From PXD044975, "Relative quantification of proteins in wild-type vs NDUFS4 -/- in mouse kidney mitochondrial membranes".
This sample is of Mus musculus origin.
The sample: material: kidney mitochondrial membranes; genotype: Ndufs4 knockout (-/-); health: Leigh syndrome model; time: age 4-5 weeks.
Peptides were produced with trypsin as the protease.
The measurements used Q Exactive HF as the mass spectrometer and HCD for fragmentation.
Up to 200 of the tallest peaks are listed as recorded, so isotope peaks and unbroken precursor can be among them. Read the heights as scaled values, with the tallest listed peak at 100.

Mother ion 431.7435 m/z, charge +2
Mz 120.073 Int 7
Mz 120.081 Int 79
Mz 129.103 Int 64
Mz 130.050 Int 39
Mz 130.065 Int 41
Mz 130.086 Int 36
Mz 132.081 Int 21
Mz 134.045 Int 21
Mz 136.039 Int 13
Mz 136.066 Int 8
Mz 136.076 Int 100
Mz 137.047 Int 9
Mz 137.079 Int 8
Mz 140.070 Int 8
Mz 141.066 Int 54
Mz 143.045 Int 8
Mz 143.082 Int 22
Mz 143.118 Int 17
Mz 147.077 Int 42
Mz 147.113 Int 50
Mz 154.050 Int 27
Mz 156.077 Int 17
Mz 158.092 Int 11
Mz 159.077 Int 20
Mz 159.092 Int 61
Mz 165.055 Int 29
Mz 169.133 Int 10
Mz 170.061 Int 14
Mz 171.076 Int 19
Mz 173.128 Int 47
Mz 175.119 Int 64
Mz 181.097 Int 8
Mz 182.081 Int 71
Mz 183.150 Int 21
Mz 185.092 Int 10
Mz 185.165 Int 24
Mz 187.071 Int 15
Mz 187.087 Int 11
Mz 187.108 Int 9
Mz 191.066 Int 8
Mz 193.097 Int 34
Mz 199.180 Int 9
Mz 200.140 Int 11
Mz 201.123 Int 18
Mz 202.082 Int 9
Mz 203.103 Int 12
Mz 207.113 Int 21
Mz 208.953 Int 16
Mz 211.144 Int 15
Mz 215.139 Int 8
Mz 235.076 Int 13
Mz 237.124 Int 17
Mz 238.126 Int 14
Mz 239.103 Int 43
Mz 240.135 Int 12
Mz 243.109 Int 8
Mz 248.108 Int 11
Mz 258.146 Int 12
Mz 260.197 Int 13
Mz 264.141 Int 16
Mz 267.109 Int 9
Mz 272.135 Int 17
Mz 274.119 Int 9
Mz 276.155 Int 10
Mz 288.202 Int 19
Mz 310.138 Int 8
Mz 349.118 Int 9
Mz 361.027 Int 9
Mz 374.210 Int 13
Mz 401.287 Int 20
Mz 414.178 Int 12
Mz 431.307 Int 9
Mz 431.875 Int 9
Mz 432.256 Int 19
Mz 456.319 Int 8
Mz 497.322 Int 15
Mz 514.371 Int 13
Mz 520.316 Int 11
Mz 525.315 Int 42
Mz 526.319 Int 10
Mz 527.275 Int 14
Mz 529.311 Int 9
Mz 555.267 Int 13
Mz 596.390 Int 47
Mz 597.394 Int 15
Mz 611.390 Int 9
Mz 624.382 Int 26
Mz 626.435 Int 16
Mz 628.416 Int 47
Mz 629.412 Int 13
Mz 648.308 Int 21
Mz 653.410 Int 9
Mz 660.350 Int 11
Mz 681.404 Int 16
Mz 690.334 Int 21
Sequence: SM[Oxidation]NLLLR, 0.80; alternatively something unlisted, 0.20
Assigned peaks: y1-NH3 = 158.092, b2-CH4SO = 171.076, y1 = 175.119, b2 = 235.076, y2 = 288.202, b3 = 349.118, y3 = 401.287, y4 = 514.371, y5-NH3 = 611.390, y5 = 628.416